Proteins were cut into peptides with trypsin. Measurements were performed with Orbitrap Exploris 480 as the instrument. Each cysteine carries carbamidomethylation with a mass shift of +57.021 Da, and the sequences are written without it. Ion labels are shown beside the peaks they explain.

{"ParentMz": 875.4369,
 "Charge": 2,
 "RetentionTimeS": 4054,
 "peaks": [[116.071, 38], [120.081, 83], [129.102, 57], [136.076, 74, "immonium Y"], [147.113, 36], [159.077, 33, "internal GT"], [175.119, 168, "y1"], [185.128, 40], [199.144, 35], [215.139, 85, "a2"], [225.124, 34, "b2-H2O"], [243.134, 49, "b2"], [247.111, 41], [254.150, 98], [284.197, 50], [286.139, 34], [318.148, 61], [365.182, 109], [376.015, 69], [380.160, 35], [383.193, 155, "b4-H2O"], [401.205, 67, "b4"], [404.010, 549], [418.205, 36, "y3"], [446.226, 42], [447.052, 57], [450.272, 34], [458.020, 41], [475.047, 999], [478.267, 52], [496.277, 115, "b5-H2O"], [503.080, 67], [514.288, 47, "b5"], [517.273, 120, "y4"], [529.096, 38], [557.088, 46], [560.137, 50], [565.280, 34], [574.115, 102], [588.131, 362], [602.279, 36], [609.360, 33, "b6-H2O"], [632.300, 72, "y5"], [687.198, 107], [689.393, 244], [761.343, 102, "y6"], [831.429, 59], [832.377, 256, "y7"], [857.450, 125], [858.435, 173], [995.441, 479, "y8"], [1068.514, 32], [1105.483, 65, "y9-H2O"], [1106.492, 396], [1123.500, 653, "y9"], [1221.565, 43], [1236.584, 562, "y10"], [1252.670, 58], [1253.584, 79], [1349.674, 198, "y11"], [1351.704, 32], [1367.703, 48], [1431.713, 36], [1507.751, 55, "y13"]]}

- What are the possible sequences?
  ELGTLIQYAEDVNER [99%]

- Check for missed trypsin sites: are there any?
  None.